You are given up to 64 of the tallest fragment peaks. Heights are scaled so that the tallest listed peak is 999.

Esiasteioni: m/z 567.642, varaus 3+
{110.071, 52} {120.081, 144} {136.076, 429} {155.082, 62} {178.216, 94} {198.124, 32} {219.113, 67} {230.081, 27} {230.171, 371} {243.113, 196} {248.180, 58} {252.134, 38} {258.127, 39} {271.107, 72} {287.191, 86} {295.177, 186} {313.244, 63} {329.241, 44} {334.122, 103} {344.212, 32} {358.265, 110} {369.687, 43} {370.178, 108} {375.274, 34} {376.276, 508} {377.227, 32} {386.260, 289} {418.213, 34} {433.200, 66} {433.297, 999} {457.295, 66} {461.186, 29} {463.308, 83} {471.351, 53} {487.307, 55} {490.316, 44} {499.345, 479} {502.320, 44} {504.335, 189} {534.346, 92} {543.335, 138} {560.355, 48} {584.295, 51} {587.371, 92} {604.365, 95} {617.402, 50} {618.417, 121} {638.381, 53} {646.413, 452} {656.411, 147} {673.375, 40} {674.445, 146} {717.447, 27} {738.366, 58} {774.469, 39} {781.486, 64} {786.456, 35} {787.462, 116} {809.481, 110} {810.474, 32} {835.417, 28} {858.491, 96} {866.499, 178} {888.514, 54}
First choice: [+229.1629]-GVLFYGPPGC[+47.9847]GK[+229.1629]
Estimated probability: 90%
PTMs: a TMT 6/10/11-plex tag on the N-terminus, trioxidation on C10 and a TMT 6/10/11-plex tag on K12
Elemental formula: C72[13C]8H123N15[15N]2O21S
Share of listed intensity explained: 60%
Backbone bonds with an ion: 10 of 11
Organism: Mus musculus
Observed mass: 1699.904 Da
Residues whose order the peaks leave open: P8-G9
Ion assignments:
{110.071, 52} [none] {120.081, 144} [immonium F] {136.076, 429} [immonium Y] {155.082, 62} [int(GP)] {178.216, 94} [none] {198.124, 32} [none] {219.113, 67} [none] {230.081, 27} [none] {230.171, 371} [tag ion] {243.113, 196} [none] {248.180, 58} [none] {252.134, 38} [int(GPP)] {258.127, 39} [none] {271.107, 72} [none] {287.191, 86} [b1] {295.177, 186} [none] {313.244, 63} [none] {329.241, 44} [none] {334.122, 103} [none] {344.212, 32} [none] {358.265, 110} [a2] {369.687, 43} [y5(2+)] {370.178, 108} [none] {375.274, 34} [none] {376.276, 508} [y1] {377.227, 32} [none] {386.260, 289} [b2] {418.213, 34} [y6(2+)] {433.200, 66} [none] {433.297, 999} [y2] {457.295, 66} [none] {461.186, 29} [none] {463.308, 83} [none] {471.351, 53} [a3] {487.307, 55} [none] {490.316, 44} [none] {499.345, 479} [b3] {502.320, 44} [none] {504.335, 189} [none] {534.346, 92} [none] {543.335, 138} [none] {560.355, 48} [none] {584.295, 51} [y3] {587.371, 92} [none] {604.365, 95} [none] {617.402, 50} [none] {618.417, 121} [a4] {638.381, 53} [none] {646.413, 452} [b4] {656.411, 147} [none] {673.375, 40} [none] {674.445, 146} [none] {717.447, 27} [none] {738.366, 58} [y5] {774.469, 39} [none] {781.486, 64} [a5] {786.456, 35} [none] {787.462, 116} [none] {809.481, 110} [b5] {810.474, 32} [none] {835.417, 28} [y6] {858.491, 96} [none] {866.499, 178} [b6] {888.514, 54} [none]

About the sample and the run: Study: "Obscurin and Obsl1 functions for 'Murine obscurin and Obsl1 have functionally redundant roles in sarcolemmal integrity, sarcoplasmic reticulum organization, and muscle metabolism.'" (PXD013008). Organism(s): Mus musculus. Conditions of this sample: run type: fraction series; material: soleus muscle. The sample was digested using trypsin. The spectra come from LTQ Orbitrap Elite, and fragmentation was by HCD.